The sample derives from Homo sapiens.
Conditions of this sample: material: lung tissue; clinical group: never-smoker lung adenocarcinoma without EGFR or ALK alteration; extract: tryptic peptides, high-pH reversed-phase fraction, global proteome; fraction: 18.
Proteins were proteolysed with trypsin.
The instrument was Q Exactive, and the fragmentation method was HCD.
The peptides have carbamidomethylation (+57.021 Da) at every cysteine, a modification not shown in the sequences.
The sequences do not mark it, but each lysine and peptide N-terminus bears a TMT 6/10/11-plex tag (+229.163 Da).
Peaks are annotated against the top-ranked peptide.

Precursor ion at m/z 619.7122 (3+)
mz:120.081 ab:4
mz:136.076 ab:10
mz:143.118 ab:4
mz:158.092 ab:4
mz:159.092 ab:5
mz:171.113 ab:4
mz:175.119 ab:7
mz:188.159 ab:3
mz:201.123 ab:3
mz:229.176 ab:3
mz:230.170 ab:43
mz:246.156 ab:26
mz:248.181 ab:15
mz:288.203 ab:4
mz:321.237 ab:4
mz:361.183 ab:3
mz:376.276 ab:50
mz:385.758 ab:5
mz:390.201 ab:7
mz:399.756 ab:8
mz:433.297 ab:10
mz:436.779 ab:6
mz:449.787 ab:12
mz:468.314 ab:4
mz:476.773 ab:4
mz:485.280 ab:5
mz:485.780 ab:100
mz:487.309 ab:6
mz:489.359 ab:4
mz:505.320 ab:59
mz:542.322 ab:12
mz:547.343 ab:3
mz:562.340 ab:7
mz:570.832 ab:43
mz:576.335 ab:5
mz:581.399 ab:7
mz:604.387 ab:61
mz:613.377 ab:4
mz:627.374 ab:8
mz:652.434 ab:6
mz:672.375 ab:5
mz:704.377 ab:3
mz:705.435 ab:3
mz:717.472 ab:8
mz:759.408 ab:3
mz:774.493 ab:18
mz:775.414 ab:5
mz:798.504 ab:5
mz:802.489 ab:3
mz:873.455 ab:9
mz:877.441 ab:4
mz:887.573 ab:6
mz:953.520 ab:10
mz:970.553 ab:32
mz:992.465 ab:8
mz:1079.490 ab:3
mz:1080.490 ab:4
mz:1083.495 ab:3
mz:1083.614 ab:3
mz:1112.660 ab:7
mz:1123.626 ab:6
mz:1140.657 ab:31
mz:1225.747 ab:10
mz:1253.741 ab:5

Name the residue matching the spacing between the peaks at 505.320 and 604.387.
The match is valine (V): gap 99.067, residue mass 99.068.

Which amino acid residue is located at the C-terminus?
The residue is lysine (K).

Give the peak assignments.
m/z 376.28: y1
m/z 505.32: y2
m/z 604.39: y3
m/z 717.47: y4
m/z 774.49: y5
m/z 887.57: y6
m/z 798.50: b5
m/z 399.76: b5++
m/z 970.55: b7
m/z 485.78: b7++
m/z 542.32: b8++
m/z 1140.66: b9
m/z 570.83: b9++
m/z 1253.74: b10
m/z 627.37: b10++
m/z 487.31: y2-H2O
m/z 468.31: b2-NH3
m/z 581.40: b3-NH3
m/z 652.43: b4-NH3
m/z 953.52: b7-NH3
m/z 476.77: b7-H2O++
m/z 1123.63: b9-NH3
m/z 1112.66: a9
m/z 1225.75: a10
m/z 143.12: int LG-CO
m/z 171.11: int LG
m/z 230.17: tag ion

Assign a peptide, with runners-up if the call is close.
RVIAEGDLGIVEK
Chance of being right: 99%